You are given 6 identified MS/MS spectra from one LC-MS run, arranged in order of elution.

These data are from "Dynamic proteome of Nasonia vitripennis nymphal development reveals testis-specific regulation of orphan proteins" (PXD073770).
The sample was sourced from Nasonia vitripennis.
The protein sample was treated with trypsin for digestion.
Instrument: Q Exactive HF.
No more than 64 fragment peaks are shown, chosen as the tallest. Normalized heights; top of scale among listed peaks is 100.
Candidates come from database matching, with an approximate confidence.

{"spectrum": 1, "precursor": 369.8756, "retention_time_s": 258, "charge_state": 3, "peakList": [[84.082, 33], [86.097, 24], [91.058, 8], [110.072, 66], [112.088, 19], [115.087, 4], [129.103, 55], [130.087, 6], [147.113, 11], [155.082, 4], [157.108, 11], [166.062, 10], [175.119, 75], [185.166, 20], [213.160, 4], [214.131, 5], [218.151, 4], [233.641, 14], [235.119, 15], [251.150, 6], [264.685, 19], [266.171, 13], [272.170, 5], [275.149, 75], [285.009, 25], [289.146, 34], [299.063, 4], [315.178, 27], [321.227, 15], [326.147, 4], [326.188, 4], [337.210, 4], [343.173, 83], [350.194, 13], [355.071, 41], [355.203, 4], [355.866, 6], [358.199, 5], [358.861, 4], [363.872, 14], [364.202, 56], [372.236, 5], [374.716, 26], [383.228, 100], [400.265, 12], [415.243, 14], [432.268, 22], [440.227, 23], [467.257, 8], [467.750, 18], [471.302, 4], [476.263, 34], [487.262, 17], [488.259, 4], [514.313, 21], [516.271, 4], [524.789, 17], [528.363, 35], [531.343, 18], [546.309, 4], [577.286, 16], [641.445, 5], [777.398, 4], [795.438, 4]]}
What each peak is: y1 +R (175.119), y3 +TR (432.268), y4 +V (531.343), y4(2+) (266.171), y6(2+) +PH (383.228), y8(2+) +GE (476.263), b2 +RG (214.131), b3 +E (343.173), b4 +P (440.227), b5 +H (577.286), b5(2+) (289.146), b7 +VT (777.398), b8(2+) +R (467.257), y1-H2O (157.108), y3-NH3 (415.243), y4-NH3 (514.313), y5-NH3(2+) (326.188), y6-NH3(2+) (374.716), y8-NH3(2+) (467.750), b3-NH3 (326.147), a3 (315.178), p-H2O(3+) (363.872), p-NH3(3+) (364.202), internal PH (235.119), imm H (110.072), imm R-NH3 (112.088)
Likeliest peptide: RGEPHVTRR, probability 99%
Mods: none
Chemical formula: C45H78N20O13
Source protein: Serine/threonine-protein phosphatase (A0A7M7G7M9)

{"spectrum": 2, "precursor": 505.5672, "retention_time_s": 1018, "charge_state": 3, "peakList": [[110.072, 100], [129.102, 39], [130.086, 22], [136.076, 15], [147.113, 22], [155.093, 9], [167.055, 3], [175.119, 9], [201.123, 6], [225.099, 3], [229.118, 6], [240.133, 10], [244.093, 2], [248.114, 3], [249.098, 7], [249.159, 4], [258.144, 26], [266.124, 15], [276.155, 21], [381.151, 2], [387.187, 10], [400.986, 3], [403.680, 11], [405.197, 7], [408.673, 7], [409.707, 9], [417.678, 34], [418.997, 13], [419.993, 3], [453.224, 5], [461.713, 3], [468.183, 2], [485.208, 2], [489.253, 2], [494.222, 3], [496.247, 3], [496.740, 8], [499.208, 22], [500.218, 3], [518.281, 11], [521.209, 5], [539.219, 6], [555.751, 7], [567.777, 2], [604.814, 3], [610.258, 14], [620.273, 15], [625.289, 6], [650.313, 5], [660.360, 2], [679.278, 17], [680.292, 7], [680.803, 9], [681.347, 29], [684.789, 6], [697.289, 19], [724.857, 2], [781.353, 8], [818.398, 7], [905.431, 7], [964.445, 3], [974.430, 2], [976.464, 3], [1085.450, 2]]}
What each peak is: y1 +K (147.113), y2 +E (276.155), y3 +E (405.197), y4 +I (518.281), y5 +Y (681.347), y6 +H (818.398), y6(2+) (409.707), y7 +S (905.431), y7(2+) (453.224), y8 +A (976.464), y10(2+) +SA (567.777), y11(2+) +D (625.289), b2 +HQ (266.124), b3 +D (381.151), b4 +S (468.183), b5 +A (539.219), b6 +A (610.258), b7 +S (697.289), b8(2+) +H (417.678), b9(2+) +Y (499.208), b10(2+) +I (555.751), b11(2+) +E (620.273), b12(2+) +E (684.789), y1-H2O (129.102), y1-NH3 (130.086), y2-H2O (258.144), y3-H2O (387.187), y12-NH3(2+) (680.803), b2-H2O (248.114), b2-NH3 (249.098), b5-H2O (521.209), b7-H2O (679.278), b8-H2O(2+) (408.673), internal SH (225.099), internal QD (244.093), imm H (110.072), imm Y (136.076)
Likeliest peptide: HQDSAASHYIEEK, probability 99%
Mods: none
Chemical formula: C64H95N19O24
Source protein: Ferritin (100122197, A0A7M7R1Q0)

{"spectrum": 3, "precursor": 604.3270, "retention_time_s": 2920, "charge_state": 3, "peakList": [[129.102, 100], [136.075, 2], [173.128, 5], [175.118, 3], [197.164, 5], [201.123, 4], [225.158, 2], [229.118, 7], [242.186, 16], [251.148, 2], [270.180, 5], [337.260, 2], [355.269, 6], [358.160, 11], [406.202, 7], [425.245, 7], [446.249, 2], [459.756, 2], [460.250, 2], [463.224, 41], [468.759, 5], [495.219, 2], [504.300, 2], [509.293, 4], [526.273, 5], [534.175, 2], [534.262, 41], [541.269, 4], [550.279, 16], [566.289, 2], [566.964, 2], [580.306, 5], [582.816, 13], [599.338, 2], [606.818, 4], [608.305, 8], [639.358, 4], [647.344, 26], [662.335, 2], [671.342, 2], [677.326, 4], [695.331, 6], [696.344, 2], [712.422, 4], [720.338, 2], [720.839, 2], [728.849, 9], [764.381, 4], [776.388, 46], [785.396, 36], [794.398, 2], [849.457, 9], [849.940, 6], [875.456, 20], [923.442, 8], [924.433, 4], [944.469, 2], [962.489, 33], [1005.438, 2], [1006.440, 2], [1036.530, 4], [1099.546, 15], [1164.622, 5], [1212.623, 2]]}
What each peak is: y1 +R (175.118), y4 +GSS (406.202), y5 +G (463.224), y6 +A (534.262), y7 +L (647.344), y8 +E (776.388), y9 +V (875.456), y10 +S (962.489), y11 +H (1099.546), y11(2+) (550.279), y12 +I (1212.623), y12(2+) (606.818), y13(2+) +E (671.342), y14(2+) +D (728.849), y15(2+) +L (785.396), b2 +LK (242.186), b3 +L (355.269), b5 +DE (599.338), b6 +I (712.422), b7(2+) +H (425.245), b8(2+) +S (468.759), b10 +VE (1164.622), b10(2+) (582.816), b11(2+) +L (639.358), y10-H2O (944.469), y11-H2O(2+) (541.269), y13-H2O(2+) (662.335), y14-NH3(2+) (720.338), b2-NH3 (225.158), b3-H2O (337.260), b8-H2O(2+) (459.756), b8-NH3(2+) (460.250), b9-H2O(2+) (509.293), internal LD-CO (201.123), internal LD (229.118), internal IH (251.148), internal LDE (358.160), internal DEIH (495.219), y14-NH3(2+) M+1 (720.839)
Likeliest peptide: LKLDEIHSVELAGGSSR, probability 99%
Mods: none
Chemical formula: C77H131N23O27

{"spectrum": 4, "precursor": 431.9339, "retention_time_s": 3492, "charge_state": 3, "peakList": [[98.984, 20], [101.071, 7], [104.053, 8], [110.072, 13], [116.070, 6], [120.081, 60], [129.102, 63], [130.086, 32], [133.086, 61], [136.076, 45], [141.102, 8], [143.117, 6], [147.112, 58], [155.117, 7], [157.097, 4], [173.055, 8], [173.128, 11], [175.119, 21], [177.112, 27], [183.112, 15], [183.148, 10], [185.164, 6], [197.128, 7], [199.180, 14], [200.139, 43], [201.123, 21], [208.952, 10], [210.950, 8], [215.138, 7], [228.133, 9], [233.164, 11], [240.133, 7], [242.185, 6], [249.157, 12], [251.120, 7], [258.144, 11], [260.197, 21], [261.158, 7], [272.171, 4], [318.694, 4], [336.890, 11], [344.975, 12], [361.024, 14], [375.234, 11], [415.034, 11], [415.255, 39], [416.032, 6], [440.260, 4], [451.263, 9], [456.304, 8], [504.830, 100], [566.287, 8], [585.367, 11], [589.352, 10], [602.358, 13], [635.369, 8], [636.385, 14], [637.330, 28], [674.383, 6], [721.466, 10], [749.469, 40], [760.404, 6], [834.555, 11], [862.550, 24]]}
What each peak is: y1 +K (147.112), y2 +L (260.197), y8(2+) (456.304), y9(2+) +P (504.830), y9(3+) (336.890), b2 +DG (173.055), y1-H2O (129.102), y1-NH3 (130.086), y2-H2O (242.185), a3 (258.144), internal PSVR (440.260), internal PSVRPV (636.385)
Likeliest peptide: DGIPSVRPVLLK, probability 90%
Mods: none
Chemical formula: C59H104N16O16
Source protein: pyridoxal 5'-phosphate synthase (A0A7M7QKI3)

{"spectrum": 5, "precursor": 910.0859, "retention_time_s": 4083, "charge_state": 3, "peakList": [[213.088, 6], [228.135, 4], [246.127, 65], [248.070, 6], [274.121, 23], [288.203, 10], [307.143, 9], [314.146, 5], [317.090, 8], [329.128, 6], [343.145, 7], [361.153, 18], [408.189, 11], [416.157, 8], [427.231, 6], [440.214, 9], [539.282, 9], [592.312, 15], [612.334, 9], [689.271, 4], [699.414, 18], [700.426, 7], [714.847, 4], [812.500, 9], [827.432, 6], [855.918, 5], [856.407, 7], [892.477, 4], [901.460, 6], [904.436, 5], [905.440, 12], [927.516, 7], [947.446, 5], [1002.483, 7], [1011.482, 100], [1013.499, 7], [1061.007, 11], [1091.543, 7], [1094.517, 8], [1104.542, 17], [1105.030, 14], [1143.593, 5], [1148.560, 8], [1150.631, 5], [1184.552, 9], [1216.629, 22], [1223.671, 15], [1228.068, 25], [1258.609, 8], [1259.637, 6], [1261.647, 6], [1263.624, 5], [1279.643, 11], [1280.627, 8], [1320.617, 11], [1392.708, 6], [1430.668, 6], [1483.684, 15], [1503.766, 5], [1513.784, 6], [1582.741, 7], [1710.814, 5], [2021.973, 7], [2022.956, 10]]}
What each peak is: y2 +C[+57.0215]K (307.143), y3 +T (408.189), y5 +AL (592.312), y9 (1091.543), y11 +GD (1263.624), y12 +G (1320.617), y13 +Y (1483.684), y14 +V (1582.741), y15 +Q (1710.814), y15(2+) (855.918), y16(2+) +V (905.440), y18 +PD (2021.973), y18(2+) (1011.482), y19(2+) +V (1061.007), y20(2+) +S (1104.542), y21(2+) +C[+57.0215] (1184.552), y22(2+) +S (1228.068), b2 +C[+57.0215]L (274.121), b3 +S (361.153), y18-H2O(2+) (1002.483), b3-H2O (343.145), b6-H2O (689.271), a2 (246.127), internal PD (213.088), internal VQ (228.135), internal SC[+57.0215] (248.070), internal PDVQ (440.214), internal PDVQV (539.282)
Likeliest peptide: C[+57.0215]LSC[+57.0215]SVPDVQVYGGDDRIDALTC[+57.0215]K, probability 99%
Mods: carbamidomethylation on C1, carbamidomethylation on C4 and carbamidomethylation on C23
Chemical formula: C112H182N32O41S3
Source protein: hydroxyacylglutathione hydrolase (100118152, A0A7M7G347)

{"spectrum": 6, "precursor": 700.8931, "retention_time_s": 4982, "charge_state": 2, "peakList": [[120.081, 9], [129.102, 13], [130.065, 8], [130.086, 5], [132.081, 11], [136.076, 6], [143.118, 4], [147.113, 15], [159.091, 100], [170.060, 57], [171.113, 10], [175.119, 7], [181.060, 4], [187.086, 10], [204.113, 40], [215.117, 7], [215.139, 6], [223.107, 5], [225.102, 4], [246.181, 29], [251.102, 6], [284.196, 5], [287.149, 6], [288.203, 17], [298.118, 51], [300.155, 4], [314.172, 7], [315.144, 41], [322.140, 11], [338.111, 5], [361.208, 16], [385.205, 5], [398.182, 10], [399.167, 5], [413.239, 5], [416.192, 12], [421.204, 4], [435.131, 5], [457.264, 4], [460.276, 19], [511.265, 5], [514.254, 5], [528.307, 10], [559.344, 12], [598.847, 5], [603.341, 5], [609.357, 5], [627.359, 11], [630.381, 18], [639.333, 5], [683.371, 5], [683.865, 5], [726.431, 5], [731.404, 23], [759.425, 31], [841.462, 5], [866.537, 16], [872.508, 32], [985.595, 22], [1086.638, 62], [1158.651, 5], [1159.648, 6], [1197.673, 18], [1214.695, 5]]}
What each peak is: y1 +K (147.113), y2 +V (246.181), y3 +D (361.208), y4 +V (460.276), y5 +V (559.344), y6 +A (630.381), y7 +E (759.425), y8 +I (872.508), y9 +L (985.595), y10 +T (1086.638), y11 +Q (1214.695), b2 +WQ (315.144), b3 +T (416.192), y1-H2O (129.102), y1-NH3 (130.086), y11-NH3 (1197.673), y11-H2O(2+) (598.847), b2-NH3 (298.118), b3-H2O (398.182), b3-NH3 (399.167), b4-H2O (511.265), a2 (287.149), internal AV-CO (143.118), internal AV (171.113), internal TL (215.139), internal EAV (300.155), internal IEA (314.172), internal AVVD (385.205), internal IEAV (413.239), internal TLIE (457.264), imm W (159.091)
Likeliest peptide: WQTLIEAVVDVK, probability 99%
Mods: none
Chemical formula: C65H105N15O19
Source protein: Small ribosomal subunit protein eS1 (100115751, A0A7M7LJ09)